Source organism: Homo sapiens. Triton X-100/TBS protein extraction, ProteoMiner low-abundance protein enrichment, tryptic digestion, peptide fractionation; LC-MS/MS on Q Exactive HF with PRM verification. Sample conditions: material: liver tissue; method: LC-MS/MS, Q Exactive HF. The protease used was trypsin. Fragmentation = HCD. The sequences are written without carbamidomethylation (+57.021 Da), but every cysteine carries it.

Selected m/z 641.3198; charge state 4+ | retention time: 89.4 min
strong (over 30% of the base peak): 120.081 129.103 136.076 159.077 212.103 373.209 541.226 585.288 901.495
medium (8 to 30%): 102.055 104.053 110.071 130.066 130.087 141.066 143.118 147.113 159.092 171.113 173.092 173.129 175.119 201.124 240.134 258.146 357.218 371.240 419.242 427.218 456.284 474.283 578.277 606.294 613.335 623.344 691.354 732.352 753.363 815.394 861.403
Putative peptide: GTVVVPTLDSVLYDNQEFPDPEK - 0.90
Modifications: none
Molecular formula: C115H176N26O40
Monoisotopic mass: 2561.2537 Da
Intensity explained: 59%
Backbone bonds with an ion: 9 of 22
From protein: Cytochrome P450 2E1 (CYP2E1, P05181)
Position in protein: 386-408
Organism: Homo sapiens
Order not fixed by the main ion series: G1-T2, P6-Q16, P19-D20, P21-E22
Marked peaks: 120.081: immonium F, 136.076: immonium Y, 129.103: y1-18, 373.209: y3, 159.077: b2, 585.288: y5, 240.134: b3-18, 147.113: y1, 732.352: y6, 258.146: b3, 102.055: immonium E, 427.218: internal-PTLD, 357.218: b4, 201.124: internal-TV, 130.087: y1-17, 173.129: internal-TV-28, 456.284: b5, 141.066: b2-18, 861.403: y7, 130.066: y2-17(2+)